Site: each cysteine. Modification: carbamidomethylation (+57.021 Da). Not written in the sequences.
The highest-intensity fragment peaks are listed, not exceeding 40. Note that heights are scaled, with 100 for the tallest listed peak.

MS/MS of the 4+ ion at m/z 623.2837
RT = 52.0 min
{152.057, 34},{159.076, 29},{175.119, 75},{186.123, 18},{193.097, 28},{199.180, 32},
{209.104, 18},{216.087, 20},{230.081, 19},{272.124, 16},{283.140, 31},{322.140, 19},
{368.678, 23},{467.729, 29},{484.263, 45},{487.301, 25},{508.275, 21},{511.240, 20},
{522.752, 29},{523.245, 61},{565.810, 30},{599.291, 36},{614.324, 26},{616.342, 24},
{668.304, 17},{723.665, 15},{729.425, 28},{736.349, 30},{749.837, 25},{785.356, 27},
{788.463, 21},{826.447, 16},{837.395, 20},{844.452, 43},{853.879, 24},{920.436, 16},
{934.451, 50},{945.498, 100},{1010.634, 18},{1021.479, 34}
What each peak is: 159.076 [b2] | 175.119 [y1] | 209.104 [internal HA] | 322.140 [b3] | 368.678 [y6++] | 467.729 [y8++] | 484.263 [y4] | 522.752 [y9-H2O++] | 523.245 [y9-NH3++] | 599.291 [y5] | 668.304 [y12++] | 723.665 [y19+++] | 736.349 [y6] | 749.837 [y13++] | 785.356 [y14++] | 837.395 [y7] | 853.879 [y15++] | 934.451 [y8]
Suggested sequence: TGYM(+15.99)TTIHAYTGDQPTHDTAHR (confident)
Mods: oxidation on M4
Formula: C105H156N32O37S
Theoretical neutral mass: 2489.1030 Da
Backbone bonds with an ion: 12 of 21
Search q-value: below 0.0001
Protein match: Glyceraldehyde-3-phosphate dehydrogenase (gap-1, Q5LVK0)
Observed mass: 2489.106 Da
Order not fixed by the main ion series: T1-G2, M4-I7, T11-Q14, T19-H21

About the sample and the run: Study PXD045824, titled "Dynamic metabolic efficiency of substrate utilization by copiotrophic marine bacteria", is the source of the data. Species listed for the study: Alteromonas macleodii and Ruegeria pomeroyi DSS-3. Sample conditions: strain: DSS-3; material: cells; medium: glucose + acetate. The digest was prepared with trypsin. These spectra were measured on Orbitrap Fusion.